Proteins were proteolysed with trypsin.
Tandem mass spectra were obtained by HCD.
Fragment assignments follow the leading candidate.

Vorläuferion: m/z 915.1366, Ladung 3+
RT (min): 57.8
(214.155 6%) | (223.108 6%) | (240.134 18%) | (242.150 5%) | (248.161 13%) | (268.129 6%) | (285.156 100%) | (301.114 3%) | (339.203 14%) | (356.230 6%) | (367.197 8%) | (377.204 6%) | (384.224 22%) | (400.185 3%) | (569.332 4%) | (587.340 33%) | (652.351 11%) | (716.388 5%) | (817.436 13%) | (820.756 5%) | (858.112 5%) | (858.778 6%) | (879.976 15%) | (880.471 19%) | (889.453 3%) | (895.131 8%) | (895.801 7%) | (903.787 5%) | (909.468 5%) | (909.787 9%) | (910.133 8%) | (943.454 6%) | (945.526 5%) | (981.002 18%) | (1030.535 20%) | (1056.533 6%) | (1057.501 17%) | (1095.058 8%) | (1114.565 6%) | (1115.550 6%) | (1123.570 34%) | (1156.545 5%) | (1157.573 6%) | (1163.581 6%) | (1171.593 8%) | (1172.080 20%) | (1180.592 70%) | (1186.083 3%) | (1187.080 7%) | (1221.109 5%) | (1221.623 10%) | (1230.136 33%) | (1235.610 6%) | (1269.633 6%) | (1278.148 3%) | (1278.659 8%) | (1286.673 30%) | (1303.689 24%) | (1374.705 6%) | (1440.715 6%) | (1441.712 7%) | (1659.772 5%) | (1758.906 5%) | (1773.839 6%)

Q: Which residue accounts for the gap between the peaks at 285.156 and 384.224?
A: Subtraction gives 99.068, which matches the residue mass of valine (V) (99.068).

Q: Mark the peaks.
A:
ion	m/z
y2	248.161
b2-NH3	268.129
b2	285.156
internal-NGE	301.114
a3	356.230
b3-NH3	367.197
y3	377.204
b3	384.224
internal-VNGE	400.185
y5-H2O	569.332
y5	587.340
y11++	652.351
y6	716.388
y7	817.436
y23+++	858.112
y15++	879.976
y15++ isotope	880.471
precursor-NH3+++	909.468
y8	945.526
y17++	981.002
y18++	1030.535
y19++	1095.058
y20-H2O++	1114.565
y20++	1123.570
y21-H2O++	1171.593
y21-NH3++	1172.080
y21++	1180.592
y22-H2O++	1221.109
y22-NH3++	1221.623
y22++	1230.136
y23-NH3++	1278.148
y23-NH3++ isotope	1278.659
y23++	1286.673
y11	1303.689
b13	1440.715
b13 isotope	1441.712

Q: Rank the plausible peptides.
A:
1. [Carbamyl]-QLVNGEVSDERVAPNFKTEPIETK	0.99